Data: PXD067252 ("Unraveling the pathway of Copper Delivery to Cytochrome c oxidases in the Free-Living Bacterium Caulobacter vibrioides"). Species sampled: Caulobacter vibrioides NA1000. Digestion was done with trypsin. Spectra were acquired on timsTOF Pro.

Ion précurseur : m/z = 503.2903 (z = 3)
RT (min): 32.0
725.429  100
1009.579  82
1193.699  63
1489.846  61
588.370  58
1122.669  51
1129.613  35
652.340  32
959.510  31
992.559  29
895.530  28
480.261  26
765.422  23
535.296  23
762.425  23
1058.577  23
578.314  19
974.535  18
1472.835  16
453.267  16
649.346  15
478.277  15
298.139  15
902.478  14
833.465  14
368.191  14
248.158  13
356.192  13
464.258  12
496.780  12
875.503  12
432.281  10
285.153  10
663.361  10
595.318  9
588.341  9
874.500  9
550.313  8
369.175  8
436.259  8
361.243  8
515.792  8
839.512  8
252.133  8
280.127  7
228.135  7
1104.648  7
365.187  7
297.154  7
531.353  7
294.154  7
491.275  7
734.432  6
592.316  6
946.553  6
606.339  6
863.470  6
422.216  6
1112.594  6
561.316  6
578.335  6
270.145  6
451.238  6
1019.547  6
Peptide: QSVAINGIHGVALTK
Confidence in the match: confident, 99%
Modifications: none | Molecular formula: C66H114N20O20 | Share of listed intensity explained: 66% | Bond coverage: 10 of 14 | Protein match: Adenylosuccinate synthetase (purA, B8H3C9) | Location: 315-329 | Observed mass: 1506.849 Da | Residues the ladder does not order: Q1-V3, G7-I8, T14-K15
Ions assigned: 228.135 = IN internal; 248.158 = y2; 285.153 = ING internal; 294.154 = HGV internal; 297.154 = b3-H2O; 298.139 = b3-NH3; 356.192 = AING internal; 361.243 = y3; 368.191 = b4-H2O; 369.175 = b4-NH3; 422.216 = NGIH internal; 432.281 = y4; 480.261 = b10-H2O^2+; 496.780 = y10-NH3^2+; 531.353 = y5; 588.341 = y12-H2O^2+; 588.370 = y6; 595.318 = b6-H2O; 652.340 = b7-H2O; 725.429 = y7; 765.422 = b8-H2O; 895.530 = y9; 902.478 = b9-H2O; 959.510 = b10-H2O; 992.559 = y10-NH3; 1009.579 = y10; 1058.577 = b11-H2O; 1104.648 = y11-H2O; 1122.669 = y11; 1129.613 = b12-H2O; 1193.699 = y12